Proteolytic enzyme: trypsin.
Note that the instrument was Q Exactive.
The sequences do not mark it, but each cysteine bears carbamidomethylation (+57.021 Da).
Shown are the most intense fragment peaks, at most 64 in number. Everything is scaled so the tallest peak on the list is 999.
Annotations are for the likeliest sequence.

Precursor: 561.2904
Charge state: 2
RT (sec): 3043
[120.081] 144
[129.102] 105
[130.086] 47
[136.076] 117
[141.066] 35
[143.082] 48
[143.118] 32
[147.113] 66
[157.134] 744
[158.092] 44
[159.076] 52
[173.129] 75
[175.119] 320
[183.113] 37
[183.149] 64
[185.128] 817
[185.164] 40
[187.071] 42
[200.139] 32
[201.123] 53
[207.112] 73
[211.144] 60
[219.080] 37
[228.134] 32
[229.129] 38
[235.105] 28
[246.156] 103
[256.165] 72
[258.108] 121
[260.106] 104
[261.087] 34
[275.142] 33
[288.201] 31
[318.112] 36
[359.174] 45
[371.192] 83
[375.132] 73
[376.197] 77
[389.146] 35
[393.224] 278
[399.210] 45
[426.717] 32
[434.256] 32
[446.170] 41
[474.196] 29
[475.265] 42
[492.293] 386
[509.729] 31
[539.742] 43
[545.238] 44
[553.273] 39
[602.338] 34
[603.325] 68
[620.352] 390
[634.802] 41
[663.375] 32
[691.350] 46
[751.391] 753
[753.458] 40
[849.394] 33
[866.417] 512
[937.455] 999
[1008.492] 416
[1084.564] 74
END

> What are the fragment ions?
120.081 = imm F; 143.082 = int AA; 157.134 = a2; 158.092 = y1-NH3; 159.076 = int AD-CO; 175.119 = y1; 185.128 = b2; 187.071 = int AD; 200.139 = int QV-CO; 228.134 = int QV; 229.129 = y2-NH3; 246.156 = y2; 256.165 = b3; 258.108 = int AAD; 260.106 = int MQ; 318.112 = int ADM; 359.174 = int MQV; 371.192 = b4; 375.132 = int DMQ; 376.197 = y6^2; 389.146 = int AADM; 393.224 = y3; 446.170 = int ADMQ; 474.196 = int DMQV; 475.265 = y4-NH3; 492.293 = y4; 603.325 = y5-NH3; 620.352 = y5; 751.391 = y6; 849.394 = y7-NH3; 866.417 = y7; 937.455 = y8; 1008.492 = y9

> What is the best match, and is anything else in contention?
LAADMQVFAR
Confidence: confident

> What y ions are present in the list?
y1, y2, y3, y4, y5, y6, y7, y8 and y9.

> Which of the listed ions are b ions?
b2, b3 and b4.

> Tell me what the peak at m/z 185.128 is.
The annotation at m/z 185.128 is b2, which stands for the first 2 residues (LA), charge 1+.

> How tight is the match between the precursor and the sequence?
Using the theoretical m/z of 561.2922, one obtains an error of -3.3 ppm.